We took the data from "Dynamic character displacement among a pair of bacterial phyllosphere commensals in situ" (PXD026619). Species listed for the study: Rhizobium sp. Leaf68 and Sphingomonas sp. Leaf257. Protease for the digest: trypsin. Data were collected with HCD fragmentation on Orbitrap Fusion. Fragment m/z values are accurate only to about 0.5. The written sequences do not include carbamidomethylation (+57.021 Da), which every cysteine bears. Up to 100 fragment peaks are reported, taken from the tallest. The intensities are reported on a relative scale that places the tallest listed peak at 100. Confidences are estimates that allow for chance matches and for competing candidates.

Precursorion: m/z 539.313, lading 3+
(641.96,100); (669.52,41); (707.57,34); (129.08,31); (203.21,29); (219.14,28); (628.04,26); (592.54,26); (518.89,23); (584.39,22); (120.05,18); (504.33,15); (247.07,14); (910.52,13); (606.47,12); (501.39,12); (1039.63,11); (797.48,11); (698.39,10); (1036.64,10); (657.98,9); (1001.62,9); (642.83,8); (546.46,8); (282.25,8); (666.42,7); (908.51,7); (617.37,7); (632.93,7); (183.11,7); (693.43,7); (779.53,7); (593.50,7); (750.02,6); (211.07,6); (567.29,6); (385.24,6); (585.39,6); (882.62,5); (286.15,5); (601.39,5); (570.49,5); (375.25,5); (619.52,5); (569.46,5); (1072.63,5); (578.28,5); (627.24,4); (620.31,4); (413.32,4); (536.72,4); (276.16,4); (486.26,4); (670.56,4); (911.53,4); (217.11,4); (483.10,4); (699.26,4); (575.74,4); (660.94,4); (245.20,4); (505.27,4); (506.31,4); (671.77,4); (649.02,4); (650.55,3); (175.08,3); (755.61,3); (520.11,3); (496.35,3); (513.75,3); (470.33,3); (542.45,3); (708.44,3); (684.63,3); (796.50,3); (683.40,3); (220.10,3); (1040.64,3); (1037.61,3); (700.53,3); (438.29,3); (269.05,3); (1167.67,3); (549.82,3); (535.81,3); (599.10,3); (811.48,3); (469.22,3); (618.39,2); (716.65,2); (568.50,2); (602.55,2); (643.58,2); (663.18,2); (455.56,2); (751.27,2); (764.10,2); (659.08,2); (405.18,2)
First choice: VFKELVERPLAMLA
Reliability: confident
Molecular formula: C75H126N18O19S
Monoisotopic mass: 1614.9167 Da
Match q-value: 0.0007
Observed mass: 1614.917 Da
Assignments:
120.05	immonium F
203.21	y2
219.14	a2
247.07	b2
375.25	b3
405.18	y4
501.39	b8++
504.33	b4
505.27	b4 isotope
606.47	b10++
617.37	b5
618.39	b5 isotope
641.96	b11++
698.39	b6-H2O or b12-H2O++
707.57	b12++
1001.62	b8